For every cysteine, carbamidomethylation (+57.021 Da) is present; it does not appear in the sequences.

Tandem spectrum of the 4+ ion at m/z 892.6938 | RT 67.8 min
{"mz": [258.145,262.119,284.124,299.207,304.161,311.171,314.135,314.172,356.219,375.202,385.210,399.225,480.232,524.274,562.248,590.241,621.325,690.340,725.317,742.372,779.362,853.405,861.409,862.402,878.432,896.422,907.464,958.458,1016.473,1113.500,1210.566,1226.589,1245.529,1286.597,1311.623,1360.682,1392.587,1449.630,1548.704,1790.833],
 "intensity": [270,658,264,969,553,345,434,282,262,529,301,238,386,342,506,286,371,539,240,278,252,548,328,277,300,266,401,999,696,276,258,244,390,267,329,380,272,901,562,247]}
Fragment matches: y2 304.161, y4 562.248, y5 690.340, y6 853.405, y7 1016.473, y9 1245.529, y10 1392.587, y11 1449.630, y11^2 725.317, y12 1548.704, y14 1790.833, y19-NH3^2 1210.566, int(PES) 314.135, int(SLPS) 385.210, int(EIVG) 399.225, int(PPESL) 524.274, int(PSFEE) 590.241, int(PPPESL) 621.325
Suggested sequence: VGGIPPPESLPSFEEIKEIVGFNDYYKEEER (90%)
Modified residues: none
Mass error: +0.1 ppm
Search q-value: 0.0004
Measured neutral mass: 3566.746 Da
Stretches of unproven order: V1-K17, E18-I19, N23-D24, E30-R31

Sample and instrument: Proteins were proteolysed with trypsin. For these spectra the fragmentation method was HCD.